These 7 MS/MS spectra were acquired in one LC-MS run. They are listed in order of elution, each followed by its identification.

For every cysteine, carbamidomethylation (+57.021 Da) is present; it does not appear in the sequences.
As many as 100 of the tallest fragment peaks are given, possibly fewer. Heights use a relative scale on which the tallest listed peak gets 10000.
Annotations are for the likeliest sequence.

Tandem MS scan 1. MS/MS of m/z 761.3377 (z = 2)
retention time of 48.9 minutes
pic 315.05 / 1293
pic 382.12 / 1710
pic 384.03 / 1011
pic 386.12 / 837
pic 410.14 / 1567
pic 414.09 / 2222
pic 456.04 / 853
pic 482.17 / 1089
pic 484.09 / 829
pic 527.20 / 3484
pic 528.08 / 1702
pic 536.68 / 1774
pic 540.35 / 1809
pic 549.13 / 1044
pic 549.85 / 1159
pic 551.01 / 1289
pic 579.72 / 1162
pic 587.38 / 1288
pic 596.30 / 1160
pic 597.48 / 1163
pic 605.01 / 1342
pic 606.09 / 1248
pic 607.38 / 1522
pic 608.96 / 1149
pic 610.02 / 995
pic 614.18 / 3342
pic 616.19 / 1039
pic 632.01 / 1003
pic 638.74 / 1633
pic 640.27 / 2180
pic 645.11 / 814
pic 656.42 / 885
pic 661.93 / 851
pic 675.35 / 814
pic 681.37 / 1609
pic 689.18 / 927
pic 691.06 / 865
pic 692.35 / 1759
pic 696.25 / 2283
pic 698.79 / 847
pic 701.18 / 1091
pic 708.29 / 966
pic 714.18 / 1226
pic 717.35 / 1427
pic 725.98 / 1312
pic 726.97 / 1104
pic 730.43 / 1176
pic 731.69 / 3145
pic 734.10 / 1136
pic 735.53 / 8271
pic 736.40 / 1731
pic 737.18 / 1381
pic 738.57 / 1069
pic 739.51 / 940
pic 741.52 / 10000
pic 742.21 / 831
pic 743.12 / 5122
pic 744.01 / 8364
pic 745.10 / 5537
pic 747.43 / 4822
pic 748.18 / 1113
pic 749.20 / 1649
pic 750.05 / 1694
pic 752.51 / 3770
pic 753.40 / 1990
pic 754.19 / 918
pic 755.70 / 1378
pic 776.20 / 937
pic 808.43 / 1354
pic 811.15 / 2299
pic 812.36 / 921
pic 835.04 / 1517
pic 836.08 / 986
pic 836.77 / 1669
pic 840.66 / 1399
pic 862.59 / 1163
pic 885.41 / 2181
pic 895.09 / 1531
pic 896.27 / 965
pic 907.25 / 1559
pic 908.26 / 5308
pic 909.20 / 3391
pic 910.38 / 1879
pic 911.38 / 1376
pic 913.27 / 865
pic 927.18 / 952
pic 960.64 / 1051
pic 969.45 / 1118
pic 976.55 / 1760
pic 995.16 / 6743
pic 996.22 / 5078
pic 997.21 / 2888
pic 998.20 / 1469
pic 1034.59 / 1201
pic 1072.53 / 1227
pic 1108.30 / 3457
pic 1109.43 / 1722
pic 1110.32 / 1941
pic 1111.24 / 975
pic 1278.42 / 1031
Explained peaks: b4 at 315.05, a5 at 386.12, b5 at 414.09, b6 at 527.20, b7 at 614.18, precursor-H2O^2 at 752.51, y7 at 811.15, y8 at 908.26, y8 13C at 909.20, b10 at 913.27, y9 at 995.16, y9 13C at 996.22, y10 at 1108.30, y10 13C at 1109.43
Top hit: AGADVISPSDMMDGR
Estimated confidence: secure, 99%
Mass error: +0.6 ppm
Backbone bonds with an ion: 6 of 14
Residues the ladder does not order: A1-D4, S9-D10, M11-R15

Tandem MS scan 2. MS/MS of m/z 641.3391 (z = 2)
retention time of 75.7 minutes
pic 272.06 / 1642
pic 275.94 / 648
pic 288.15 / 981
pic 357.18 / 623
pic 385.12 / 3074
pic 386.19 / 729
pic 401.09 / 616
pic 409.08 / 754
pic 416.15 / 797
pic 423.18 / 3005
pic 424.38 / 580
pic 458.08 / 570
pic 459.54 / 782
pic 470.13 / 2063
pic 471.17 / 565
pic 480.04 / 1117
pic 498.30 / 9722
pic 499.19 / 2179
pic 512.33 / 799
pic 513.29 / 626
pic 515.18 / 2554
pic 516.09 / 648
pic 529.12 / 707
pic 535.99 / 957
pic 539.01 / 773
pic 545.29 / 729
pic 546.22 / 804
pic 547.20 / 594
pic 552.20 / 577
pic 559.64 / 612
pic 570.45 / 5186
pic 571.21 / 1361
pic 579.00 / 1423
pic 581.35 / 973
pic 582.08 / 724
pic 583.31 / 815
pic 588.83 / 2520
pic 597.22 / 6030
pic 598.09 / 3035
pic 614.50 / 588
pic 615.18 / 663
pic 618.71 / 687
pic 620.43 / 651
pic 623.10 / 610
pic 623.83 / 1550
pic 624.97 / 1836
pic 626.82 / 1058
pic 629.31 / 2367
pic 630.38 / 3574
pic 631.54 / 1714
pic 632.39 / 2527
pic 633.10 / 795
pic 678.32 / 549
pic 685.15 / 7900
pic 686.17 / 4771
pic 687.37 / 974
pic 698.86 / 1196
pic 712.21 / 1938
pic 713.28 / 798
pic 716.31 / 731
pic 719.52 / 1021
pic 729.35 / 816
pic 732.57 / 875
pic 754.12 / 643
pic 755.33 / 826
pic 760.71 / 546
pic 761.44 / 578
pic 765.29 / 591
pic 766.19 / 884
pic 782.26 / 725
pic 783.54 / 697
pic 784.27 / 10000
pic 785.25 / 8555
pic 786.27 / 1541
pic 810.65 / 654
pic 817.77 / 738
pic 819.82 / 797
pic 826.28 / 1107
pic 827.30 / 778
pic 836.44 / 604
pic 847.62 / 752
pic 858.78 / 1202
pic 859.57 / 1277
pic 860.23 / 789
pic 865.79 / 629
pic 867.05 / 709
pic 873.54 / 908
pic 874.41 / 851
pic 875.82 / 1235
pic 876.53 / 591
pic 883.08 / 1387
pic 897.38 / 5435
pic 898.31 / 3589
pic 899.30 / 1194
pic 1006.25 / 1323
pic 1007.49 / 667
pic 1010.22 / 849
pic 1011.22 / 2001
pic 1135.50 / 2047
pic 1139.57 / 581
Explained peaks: b3 at 272.06, y2 at 275.94, a4 at 357.18, b4 at 385.12, b4 13C at 386.19, y3 at 423.18, y3 13C at 424.38, b5 at 498.30, b5 13C at 499.19, y4-H2O at 552.20, y9^2 at 570.45, b6 at 597.22, b6 13C at 598.09, precursor-H2O^2 at 632.39, y5 at 685.15, b7 at 712.21, b7 13C at 713.28, y6 at 784.27, y7 at 897.38, y7 13C at 898.31, b10 at 1135.50, y9 at 1139.57
Top hit: AAELLVDFFEK
Estimated confidence: secure, 99%
Mass error: -1.3 ppm
Backbone bonds with an ion: 9 of 10
Residues the ladder does not order: none

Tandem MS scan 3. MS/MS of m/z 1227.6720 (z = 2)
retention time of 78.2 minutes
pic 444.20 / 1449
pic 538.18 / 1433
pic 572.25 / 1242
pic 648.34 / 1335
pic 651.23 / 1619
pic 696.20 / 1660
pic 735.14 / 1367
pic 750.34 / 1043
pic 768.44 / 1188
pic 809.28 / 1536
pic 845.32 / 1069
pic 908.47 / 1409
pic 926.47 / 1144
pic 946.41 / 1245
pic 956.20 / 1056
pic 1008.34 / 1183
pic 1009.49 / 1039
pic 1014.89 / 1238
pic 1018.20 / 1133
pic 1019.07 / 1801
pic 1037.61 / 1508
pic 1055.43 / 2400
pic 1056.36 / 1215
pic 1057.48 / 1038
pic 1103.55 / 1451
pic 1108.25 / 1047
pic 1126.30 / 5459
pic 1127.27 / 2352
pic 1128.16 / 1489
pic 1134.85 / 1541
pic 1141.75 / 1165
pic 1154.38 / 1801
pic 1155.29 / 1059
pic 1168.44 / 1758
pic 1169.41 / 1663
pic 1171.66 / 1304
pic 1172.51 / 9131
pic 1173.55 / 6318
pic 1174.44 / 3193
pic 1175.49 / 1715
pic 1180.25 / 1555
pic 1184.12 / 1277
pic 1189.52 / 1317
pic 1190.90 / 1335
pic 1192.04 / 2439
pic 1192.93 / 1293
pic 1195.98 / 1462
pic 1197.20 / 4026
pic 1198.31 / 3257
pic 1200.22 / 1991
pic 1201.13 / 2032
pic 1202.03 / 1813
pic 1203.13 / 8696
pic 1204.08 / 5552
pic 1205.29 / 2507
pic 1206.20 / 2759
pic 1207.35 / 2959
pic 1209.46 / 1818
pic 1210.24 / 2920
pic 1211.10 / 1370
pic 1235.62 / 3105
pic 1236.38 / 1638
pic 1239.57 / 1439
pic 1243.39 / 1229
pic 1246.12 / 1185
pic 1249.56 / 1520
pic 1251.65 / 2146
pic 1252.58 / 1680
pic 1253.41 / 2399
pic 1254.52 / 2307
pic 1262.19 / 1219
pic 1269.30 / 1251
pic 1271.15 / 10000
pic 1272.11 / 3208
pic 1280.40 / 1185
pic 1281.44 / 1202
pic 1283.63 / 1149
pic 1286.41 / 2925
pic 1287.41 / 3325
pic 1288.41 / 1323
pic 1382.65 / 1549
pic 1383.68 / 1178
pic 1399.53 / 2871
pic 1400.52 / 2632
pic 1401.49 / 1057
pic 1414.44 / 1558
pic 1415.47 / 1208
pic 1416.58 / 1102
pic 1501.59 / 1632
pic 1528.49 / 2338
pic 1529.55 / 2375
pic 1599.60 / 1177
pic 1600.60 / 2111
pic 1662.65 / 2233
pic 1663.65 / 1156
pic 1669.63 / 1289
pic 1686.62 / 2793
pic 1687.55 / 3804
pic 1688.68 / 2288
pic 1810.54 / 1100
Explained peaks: y4 at 444.20, b5-H2O at 538.18, y5 at 572.25, b6-H2O at 651.23, b7-H2O at 750.34, b7 at 768.44, y8 at 845.32, b9-H2O at 908.47, b9 at 926.47, y9 at 946.41, b10 at 1055.43, b10 13C at 1056.36, y11-H2O or b22^2 at 1154.38, b11 at 1168.44, y11 at 1172.51, y11 13C at 1173.55, y22^2 at 1184.12, y12 at 1286.41, y13 at 1399.53, y13 13C at 1400.52, y14 at 1528.49, y14 13C at 1529.55, y15 at 1599.60, y16-NH3 at 1669.63, y16 at 1686.62
Top hit: SLLLELVSAELNPETGSEKPTVK
Estimated confidence: secure, 99%
Mass error: +1.2 ppm
Backbone bonds with an ion: 11 of 22
Residues the ladder does not order: L2-V7, P13-E14, G16-E18, P20-K23

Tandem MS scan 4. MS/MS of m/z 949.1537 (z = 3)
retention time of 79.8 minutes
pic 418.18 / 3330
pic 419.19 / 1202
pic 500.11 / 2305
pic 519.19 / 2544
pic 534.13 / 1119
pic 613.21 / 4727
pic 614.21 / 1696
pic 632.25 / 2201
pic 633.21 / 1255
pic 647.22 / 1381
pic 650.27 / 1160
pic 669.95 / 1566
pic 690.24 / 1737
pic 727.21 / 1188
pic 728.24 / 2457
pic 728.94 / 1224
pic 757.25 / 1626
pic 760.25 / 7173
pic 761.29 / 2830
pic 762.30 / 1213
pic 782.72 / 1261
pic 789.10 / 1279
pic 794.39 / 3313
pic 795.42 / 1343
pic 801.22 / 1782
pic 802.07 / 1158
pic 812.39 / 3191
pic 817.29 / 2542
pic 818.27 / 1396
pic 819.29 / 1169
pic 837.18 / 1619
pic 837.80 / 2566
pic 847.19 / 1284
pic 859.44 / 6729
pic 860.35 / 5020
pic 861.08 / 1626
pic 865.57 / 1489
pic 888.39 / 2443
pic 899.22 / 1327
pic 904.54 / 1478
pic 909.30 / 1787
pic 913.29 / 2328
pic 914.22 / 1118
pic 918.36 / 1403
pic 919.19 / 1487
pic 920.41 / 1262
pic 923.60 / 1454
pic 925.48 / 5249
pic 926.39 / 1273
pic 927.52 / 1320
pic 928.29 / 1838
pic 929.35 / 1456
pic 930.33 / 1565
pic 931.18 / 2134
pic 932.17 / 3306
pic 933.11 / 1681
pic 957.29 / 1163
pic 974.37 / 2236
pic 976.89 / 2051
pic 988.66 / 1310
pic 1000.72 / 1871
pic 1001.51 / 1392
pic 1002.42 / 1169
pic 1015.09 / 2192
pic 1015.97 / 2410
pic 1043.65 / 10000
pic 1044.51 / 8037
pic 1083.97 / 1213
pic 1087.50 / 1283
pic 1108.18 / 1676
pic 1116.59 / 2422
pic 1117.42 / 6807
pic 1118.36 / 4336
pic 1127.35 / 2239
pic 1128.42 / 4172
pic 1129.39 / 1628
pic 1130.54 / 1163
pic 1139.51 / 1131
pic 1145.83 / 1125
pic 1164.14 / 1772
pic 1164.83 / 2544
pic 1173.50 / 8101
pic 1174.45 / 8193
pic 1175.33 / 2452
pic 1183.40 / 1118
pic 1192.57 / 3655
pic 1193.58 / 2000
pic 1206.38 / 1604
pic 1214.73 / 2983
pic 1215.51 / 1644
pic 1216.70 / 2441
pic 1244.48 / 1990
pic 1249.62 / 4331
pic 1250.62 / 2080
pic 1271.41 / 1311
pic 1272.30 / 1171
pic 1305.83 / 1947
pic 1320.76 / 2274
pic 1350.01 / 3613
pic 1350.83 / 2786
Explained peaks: y4 at 418.18, y4 13C at 419.19, b5 at 500.11, y5 at 519.19, b6 at 613.21, b6 13C at 614.21, y6 at 632.25, b7 or y7 at 760.25, b8 at 817.29, b8 13C at 818.27, b18^2 at 865.57, y8 at 888.39, a9 at 918.36, b9-H2O at 928.29, y9 at 1001.51, y20^2 at 1015.09, y21^2 or b21^2 at 1043.65, y10 at 1116.59, y22^2 at 1117.42, b23^2 at 1164.14, y11 at 1173.50, y12 at 1244.48, b12 at 1271.41, b12 13C at 1272.30, b27^2 at 1350.01
Top hit: AAEEVIFGEPEVTTGAAGDLQQITSLAK
Estimated confidence: secure, 99%
Mass error: -0.0 ppm
Backbone bonds with an ion: 13 of 27
Residues the ladder does not order: A1-V5, F7-G8, E9-V12, T13-A16, S25-A27

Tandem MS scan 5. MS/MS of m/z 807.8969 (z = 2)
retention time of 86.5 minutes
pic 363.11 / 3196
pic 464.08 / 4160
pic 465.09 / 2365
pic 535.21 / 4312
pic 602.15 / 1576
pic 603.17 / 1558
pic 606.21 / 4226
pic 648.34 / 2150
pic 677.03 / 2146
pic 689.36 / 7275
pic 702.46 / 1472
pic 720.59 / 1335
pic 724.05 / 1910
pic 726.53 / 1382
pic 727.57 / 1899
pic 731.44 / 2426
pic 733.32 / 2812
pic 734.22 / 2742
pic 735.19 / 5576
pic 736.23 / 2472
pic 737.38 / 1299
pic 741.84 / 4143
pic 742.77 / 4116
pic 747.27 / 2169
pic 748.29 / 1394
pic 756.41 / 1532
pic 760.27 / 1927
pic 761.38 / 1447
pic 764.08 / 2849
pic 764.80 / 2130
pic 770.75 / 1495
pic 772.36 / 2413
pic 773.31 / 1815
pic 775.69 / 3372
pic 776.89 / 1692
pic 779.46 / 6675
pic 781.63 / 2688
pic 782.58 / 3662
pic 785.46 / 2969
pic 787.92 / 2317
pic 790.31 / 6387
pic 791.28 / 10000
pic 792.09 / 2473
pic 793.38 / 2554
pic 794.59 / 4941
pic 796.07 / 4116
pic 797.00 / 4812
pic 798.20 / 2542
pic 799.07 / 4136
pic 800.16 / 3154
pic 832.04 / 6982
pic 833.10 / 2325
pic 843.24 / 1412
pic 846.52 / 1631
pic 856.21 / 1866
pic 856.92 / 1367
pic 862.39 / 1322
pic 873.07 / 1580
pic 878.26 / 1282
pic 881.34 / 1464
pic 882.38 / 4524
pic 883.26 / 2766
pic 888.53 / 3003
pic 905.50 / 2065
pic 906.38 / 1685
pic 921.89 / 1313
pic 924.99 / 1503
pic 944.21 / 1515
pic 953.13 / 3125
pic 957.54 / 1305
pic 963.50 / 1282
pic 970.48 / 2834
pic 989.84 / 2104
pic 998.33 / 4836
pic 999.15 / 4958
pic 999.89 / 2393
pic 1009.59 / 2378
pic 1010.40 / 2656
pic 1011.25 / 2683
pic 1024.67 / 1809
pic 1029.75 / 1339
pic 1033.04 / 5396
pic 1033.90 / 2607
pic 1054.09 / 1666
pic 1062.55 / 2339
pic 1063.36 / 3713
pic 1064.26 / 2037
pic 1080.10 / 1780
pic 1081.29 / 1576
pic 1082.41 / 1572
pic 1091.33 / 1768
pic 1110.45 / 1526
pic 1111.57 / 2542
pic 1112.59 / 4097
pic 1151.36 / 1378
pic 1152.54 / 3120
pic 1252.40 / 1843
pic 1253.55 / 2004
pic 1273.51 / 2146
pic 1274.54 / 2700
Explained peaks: y3 at 363.11, y4 at 464.08, y5 at 535.21, b5-H2O at 602.15, y6 at 606.21, b6 at 733.32, y7 at 735.19, y7 13C at 736.23, precursor-H2O^2 at 799.07, b7-H2O at 862.39, y8 at 882.38, y8 13C at 883.26, y10 at 1110.45, y11 at 1273.51
Top hit: ELVYDLFEAATGMR
Estimated confidence: probable, 90%
Mass error: +2.0 ppm
Backbone bonds with an ion: 8 of 13
Residues the ladder does not order: E1-V3, D5-L6, G12-R14

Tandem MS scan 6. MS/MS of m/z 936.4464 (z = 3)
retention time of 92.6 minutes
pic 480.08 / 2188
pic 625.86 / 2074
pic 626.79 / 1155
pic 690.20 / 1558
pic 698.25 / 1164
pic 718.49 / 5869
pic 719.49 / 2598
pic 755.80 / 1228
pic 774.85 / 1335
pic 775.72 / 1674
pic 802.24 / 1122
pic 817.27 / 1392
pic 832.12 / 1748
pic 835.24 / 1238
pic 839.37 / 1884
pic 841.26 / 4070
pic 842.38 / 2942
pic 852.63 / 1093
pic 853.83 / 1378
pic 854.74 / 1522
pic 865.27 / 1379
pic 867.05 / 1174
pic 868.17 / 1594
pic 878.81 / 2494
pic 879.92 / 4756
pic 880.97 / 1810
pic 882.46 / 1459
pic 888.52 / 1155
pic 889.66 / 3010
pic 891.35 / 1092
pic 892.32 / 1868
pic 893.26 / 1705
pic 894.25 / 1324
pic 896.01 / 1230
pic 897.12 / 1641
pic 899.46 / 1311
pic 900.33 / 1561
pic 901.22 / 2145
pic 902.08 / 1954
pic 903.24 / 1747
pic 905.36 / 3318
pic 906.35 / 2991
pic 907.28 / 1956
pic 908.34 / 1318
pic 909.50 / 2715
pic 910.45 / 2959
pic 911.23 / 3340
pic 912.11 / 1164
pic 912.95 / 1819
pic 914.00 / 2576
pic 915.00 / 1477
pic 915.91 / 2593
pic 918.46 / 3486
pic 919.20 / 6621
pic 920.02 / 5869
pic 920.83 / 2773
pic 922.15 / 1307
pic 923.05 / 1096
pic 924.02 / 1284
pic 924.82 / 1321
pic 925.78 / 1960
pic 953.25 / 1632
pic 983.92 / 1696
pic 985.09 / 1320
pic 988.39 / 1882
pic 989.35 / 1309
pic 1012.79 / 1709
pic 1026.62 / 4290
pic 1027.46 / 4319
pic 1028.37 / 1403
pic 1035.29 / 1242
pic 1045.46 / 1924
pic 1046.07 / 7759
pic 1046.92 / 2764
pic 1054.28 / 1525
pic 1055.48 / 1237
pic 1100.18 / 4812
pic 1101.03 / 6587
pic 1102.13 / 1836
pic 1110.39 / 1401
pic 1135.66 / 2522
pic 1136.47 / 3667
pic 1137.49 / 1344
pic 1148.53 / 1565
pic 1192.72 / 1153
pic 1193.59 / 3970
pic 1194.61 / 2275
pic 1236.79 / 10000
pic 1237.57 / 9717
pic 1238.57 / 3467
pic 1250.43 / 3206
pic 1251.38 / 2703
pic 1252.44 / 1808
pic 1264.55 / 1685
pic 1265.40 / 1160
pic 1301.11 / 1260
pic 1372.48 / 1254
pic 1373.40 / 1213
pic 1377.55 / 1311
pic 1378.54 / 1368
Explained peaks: y5 at 698.25, y12^2 at 718.49, y13^2 at 774.85, y16^2 at 953.25, y17^2 at 1026.62, y18^2 at 1100.18, b20^2 at 1148.53, y20^2 at 1193.59, y21^2 at 1236.79, y10 at 1250.43, y10 13C at 1251.38, b12 at 1372.48, b12 13C at 1373.40, y11 at 1378.54
Top hit: DGYSDAFFQDLLGKPVDQLWSDYK
Estimated confidence: secure, 99%
Mass error: +1.7 ppm
Backbone bonds with an ion: 11 of 23
Residues the ladder does not order: D1-Y3, D5-A6, Q9-L11, P15-L19, S21-K24

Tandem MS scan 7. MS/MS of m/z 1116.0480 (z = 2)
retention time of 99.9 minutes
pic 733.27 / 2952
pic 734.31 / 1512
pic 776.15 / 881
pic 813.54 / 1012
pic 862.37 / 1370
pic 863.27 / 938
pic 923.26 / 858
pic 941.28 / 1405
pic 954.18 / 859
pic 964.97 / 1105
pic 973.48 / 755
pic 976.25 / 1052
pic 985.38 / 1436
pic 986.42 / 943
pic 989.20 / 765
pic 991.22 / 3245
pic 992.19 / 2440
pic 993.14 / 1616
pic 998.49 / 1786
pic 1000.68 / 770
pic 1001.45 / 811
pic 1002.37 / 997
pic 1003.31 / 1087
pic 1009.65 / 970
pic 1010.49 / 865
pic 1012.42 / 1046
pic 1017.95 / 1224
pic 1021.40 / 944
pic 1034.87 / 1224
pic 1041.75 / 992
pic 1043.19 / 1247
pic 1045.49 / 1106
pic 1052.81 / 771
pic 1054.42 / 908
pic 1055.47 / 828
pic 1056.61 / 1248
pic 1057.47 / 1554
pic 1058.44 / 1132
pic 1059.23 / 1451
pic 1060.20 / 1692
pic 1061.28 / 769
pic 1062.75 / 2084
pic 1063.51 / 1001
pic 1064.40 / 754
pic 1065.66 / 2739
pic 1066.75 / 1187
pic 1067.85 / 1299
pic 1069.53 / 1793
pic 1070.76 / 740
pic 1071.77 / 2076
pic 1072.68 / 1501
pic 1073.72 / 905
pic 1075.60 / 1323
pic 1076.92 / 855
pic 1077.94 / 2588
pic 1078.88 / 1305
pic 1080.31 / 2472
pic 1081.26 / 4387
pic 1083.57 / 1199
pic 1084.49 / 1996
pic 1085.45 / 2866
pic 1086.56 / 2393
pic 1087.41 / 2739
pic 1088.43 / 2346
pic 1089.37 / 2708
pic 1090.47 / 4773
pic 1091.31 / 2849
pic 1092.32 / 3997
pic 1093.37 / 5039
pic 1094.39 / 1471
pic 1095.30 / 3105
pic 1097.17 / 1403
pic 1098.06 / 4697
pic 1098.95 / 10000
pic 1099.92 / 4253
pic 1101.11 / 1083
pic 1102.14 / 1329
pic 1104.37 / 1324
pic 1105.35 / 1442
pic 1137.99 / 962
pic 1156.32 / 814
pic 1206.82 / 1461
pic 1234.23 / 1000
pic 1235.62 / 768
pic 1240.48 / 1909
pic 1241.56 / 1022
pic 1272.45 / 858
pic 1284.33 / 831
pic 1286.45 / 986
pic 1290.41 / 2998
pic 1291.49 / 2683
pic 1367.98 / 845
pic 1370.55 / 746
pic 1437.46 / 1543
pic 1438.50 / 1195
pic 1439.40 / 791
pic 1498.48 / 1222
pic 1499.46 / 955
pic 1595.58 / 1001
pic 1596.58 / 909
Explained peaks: y7 at 733.27, y7 13C at 734.31, b7-H2O at 776.15, y8 at 862.37, y8 13C at 863.27, b8-H2O at 923.26, b8 at 941.28, y9-H2O at 973.48, y9 at 991.22, y9 13C at 992.19, b9 at 998.49, y10 at 1104.37, b11 at 1240.48, b11 13C at 1241.56, y12 at 1290.41, y12 13C at 1291.49, y13 at 1437.46, y13 13C at 1438.50, b13 at 1498.48, b13 13C at 1499.46, y15 at 1595.58, y15 13C at 1596.58
Top hit: LLDFFSAFGEIEEGPLGFDK
Estimated confidence: probable, 90%
Mass error: -0.9 ppm
Backbone bonds with an ion: 8 of 19
Residues the ladder does not order: L1-F5, S6-A7, G14-K20

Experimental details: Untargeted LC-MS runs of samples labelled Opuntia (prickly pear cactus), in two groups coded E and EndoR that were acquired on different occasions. The enzyme used for digestion was trypsin. These are CID spectra. Fragments were measured at unit resolution, so match them within 0.5 m/z.